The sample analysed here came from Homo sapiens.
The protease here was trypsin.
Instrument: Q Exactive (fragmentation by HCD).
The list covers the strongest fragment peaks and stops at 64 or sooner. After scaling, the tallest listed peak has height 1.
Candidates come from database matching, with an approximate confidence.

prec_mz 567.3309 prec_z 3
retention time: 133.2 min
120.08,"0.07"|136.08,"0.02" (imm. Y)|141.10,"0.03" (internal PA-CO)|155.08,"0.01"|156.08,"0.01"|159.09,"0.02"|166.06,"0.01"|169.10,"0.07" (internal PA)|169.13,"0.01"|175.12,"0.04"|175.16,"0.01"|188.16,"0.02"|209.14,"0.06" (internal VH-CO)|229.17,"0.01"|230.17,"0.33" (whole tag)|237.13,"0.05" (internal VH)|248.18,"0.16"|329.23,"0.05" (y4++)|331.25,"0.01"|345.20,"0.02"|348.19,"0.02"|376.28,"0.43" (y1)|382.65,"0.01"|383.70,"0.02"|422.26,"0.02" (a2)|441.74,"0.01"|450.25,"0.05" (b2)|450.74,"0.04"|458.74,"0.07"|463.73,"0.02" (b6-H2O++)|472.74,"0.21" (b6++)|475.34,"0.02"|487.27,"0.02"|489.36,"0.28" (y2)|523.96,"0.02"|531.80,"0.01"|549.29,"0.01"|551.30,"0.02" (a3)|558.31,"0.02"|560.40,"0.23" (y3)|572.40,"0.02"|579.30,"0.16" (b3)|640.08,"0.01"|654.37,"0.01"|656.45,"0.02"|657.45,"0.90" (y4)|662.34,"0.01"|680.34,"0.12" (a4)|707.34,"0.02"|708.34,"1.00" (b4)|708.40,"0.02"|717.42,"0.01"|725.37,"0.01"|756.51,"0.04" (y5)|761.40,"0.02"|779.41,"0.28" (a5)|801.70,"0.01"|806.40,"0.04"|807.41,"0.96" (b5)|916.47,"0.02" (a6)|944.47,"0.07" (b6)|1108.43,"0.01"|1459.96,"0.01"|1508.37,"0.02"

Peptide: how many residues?
Residue count: 11.

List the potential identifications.
[TMT6plex]-GYEEVHVPALK[TMT6plex]
Conf.: 99%

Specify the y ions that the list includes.
y1, y2, y3, y4 and y5.

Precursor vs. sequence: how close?
Against the calculated m/z of 567.3310, the error is -0.1 ppm.

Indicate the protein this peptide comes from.
U5 small nuclear ribonucleoprotein 200 kDa helicase (SNRNP200, O75643), residues 441 to 451.